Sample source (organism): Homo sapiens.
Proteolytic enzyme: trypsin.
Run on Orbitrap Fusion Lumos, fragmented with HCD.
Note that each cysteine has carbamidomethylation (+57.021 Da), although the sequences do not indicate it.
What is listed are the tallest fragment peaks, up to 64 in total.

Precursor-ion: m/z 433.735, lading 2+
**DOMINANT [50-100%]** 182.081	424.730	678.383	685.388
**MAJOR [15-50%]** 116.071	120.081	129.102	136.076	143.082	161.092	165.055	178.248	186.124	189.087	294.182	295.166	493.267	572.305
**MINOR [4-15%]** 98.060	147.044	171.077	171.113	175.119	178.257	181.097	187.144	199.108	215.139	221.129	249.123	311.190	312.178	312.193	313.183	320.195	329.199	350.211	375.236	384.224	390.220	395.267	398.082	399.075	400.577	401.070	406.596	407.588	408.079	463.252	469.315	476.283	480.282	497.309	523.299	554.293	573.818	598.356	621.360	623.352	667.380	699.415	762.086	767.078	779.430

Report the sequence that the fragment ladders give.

The precursor m/z of 433.735 at charge 2+ translates to a neutral mass of 865.455 Da.

The y series goes from the C-terminus, and its starting value is water plus a proton (19.018):
y1 182.081: +163.063 = Y
y2 295.166: +113.085 = L/I
y4 493.267: +198.101 = tentatively P + T, order unknown
y5 621.360: +128.093 = K
y6 678.383: +57.023 = G
y7 779.430: +101.047 = T
Mass difference, last y ion to MH+: 87.03 = S

b series read N-terminus first; origin at a proton (1.007):
b2 189.087: +188.080 = tentatively G + M, or S + T, order unknown
b(n) 572.305: +383.218 = a stretch that the mass alone does not identify
b(n) 685.388: +113.083 = L/I
From the last b ion up to MH+ less water: 163.06 = Y

That gives STGK{198.101}LY; these steps do not settle the rest. L = Leu or Ile.

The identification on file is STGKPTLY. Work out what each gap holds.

PT accounts for the 198.101 gap (calc. 198.100).
Total: 865.455 Da calculated, 865.455 Da from the precursor.

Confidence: 99%
Identified fragments: immonium Y = 136.076 | a2 = 161.092 | b2-H2O = 171.077 | internal-PT-CO = 171.113 | internal-PT-H2O = 181.097 | y1 = 182.081 | internal-GK = 186.124 | internal-TL-CO = 187.144 | b2 = 189.087 | internal-PT = 199.108 | internal-TL = 215.139 | internal-PTL-H2O = 294.182 | y2 = 295.166 | internal-PTL = 312.193 | internal-TGKP = 384.224 | y7++ = 390.220 | precursor-H2O++ = 424.730 | y4 = 493.267 | b6-H2O = 554.293 | b6 = 572.305 | y5 = 621.360 | b7-H2O = 667.380 | y6 = 678.383 | b7 = 685.388 | y7 = 779.430